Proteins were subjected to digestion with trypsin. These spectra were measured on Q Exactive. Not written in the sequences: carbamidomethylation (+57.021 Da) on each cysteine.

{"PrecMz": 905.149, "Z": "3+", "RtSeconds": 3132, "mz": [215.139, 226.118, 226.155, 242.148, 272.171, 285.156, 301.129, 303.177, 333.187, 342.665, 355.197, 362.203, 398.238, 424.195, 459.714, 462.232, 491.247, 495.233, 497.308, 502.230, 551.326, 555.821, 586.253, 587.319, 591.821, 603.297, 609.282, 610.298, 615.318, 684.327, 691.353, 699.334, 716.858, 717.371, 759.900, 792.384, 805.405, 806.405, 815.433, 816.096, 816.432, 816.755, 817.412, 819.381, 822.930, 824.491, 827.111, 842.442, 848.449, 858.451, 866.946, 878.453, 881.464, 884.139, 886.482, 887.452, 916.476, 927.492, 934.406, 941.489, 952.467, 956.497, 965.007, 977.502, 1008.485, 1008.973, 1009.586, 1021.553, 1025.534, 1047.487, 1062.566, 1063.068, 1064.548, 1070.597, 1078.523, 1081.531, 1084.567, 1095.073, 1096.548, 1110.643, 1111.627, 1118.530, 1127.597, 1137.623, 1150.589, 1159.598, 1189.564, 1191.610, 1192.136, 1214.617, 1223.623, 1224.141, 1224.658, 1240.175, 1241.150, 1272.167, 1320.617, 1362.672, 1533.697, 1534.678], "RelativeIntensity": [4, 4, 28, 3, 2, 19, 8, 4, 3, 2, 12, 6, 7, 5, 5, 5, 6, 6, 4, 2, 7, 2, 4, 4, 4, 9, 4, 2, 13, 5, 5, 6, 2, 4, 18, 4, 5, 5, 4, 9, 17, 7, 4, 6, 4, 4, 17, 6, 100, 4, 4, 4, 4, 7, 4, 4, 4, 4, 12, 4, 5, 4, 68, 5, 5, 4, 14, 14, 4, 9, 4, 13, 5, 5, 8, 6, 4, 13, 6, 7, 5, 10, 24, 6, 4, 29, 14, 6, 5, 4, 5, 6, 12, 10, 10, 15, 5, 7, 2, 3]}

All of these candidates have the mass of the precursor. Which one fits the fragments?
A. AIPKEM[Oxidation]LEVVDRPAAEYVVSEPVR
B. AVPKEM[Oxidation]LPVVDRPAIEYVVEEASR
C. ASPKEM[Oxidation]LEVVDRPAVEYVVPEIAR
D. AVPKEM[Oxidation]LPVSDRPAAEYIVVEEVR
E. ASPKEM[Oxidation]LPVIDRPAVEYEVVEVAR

AVPKEM[Oxidation]LPVVDRPAIEYVVEEASR (B).

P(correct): 99%
Assignments: 333.187 [y3] | 355.197 [int PKE] | 462.232 [y4] | 491.247 [int EYVV] | 502.230 [int PKEM[Oxidation]] | 615.318 [int PKEM[Oxidation]L] | 759.900 [y13++] | 816.096 [y21+++] | 816.432 [y21+++ isotope] | 817.412 [y14++] | 848.449 [y22+++] | 858.451 [y15-NH3++] | 866.946 [y15++] | 881.464 [y23+++] | 916.476 [y16++] | 952.467 [y8] | 956.497 [y17-NH3++] | 965.007 [y17++] | 1021.553 [y18++] | 1063.068 [y19-CH4SO++] | 1081.531 [y9] | 1095.073 [y19++] | 1150.589 [y20-H2O++] | 1159.598 [y20++] | 1214.617 [y21-H2O++] | 1223.623 [y21++] | 1272.167 [y22++] | 1362.672 [y12]